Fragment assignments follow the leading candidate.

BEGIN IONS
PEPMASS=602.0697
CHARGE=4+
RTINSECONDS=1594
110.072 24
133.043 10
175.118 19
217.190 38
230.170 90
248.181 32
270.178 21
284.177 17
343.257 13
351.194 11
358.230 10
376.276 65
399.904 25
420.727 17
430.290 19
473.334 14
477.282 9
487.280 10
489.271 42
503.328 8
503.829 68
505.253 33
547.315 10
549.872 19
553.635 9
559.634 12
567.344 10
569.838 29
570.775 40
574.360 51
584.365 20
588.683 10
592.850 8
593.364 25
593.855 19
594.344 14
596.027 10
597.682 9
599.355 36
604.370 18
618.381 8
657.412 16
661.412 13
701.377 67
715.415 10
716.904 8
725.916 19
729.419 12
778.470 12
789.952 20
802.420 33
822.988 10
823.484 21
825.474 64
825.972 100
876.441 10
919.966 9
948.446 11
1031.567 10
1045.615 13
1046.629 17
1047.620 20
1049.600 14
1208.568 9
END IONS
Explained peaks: 175.118: y1 | 505.253: y4 | 701.377: y6 | 351.194: y6^2 | 948.446: y8 | 1208.568: y10 | 876.441: y13^2 | 919.966: y14^2 | 343.257: b1 | 430.290: b2 | 567.344: b3 | 284.177: b3^2 | 420.727: b6^2 | 599.355: b7^2 | 399.904: b7^3 | 729.419: b9^2 | 802.420: p^3 | 584.365: int. EK[TMT6plex]P | 618.381: int. K[TMT6plex]PY | 110.072: imm. H | 133.043: imm. C(cam) | 230.170: tag ion
Suggested sequence: [TMT6plex]-LSHSGEK[TMT6plex]PYSC[Carbamidomethyl]PVC[Carbamidomethyl]GLR, 99%
Mods: a TMT 6/10/11-plex tag on the N-terminus, a TMT 6/10/11-plex tag on K7, carbamidomethylation on C11 and carbamidomethylation on C14; Elemental formula: C98[13C]8H171N27[15N]2O30S2; Calculated mass: 2404.2397 Da; Error: +4.1 ppm; Explained intensity: 34%; Bond coverage: 10 of 16; From protein: POZ (BTB) and AT hook containing zinc finger 1 (Patz1, A0A0G2K420); Position in protein: 375-391; Protein's organism: Rattus norvegicus; Observed mass: 2404.250 Da

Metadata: Species of origin: Rattus norvegicus. The sample: material: adenohypophysis; multiplexed conditions: negative control and GnRH (gonadorelin) treated. Digest: trypsin. Acquisition: HCD on Q Exactive HF.